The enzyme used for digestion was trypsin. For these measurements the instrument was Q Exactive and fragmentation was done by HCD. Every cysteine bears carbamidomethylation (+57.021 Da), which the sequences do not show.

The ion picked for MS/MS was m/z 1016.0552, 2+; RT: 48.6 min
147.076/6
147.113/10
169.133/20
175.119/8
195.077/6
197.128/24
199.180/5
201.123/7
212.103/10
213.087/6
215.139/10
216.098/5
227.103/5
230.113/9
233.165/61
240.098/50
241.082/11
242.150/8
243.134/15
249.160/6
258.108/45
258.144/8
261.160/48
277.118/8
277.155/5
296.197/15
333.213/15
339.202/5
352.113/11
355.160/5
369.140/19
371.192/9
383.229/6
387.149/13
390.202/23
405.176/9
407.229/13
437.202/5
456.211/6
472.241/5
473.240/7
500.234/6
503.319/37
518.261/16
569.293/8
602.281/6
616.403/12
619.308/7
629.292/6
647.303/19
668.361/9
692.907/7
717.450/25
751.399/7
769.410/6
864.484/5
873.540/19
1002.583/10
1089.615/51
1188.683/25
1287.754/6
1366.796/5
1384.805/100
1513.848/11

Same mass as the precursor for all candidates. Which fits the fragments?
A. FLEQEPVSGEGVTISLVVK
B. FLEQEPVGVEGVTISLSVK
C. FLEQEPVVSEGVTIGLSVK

FLEQEPVVSEGVTIGLSVK, option C. Count the b and y ions that match: 10 for A, 11 for B and 17 for C.

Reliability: confident, 99%
Annotation:
147.11: y(1)+
169.13: int(PV-CO)
197.13: int(PV)
201.12: int(VT)
215.14: int(TI)
227.10: int(EP)
230.11: int(EQ-CO)
233.17: a(2)+
240.10: int(EQ-H2O)
243.13: int(LE)
258.11: int(EQ)
258.14: int(GVT)
261.16: b(2)+
296.20: int(PVV)
333.21: y(3)+
355.16: int(QEP)
369.14: int(EQE-H2O)
371.19: int(LEQ)
383.23: int(PVVS)
387.15: int(EQE)
390.20: b(3)+
500.23: int(LEQE)
503.32: y(5)+
518.26: b(4)+
569.29: int(PVVSEG)
616.40: y(6)+
619.31: a(5)+
629.29: b(5)-H2O+
647.30: b(5)+
692.91: y(14)++
717.45: y(7)+
873.54: y(9)+
1002.58: y(10)+
1089.62: y(11)+
1188.68: y(12)+
1287.75: y(13)+
1366.80: y(14)-H2O+
1384.81: y(14)+
1513.85: y(15)+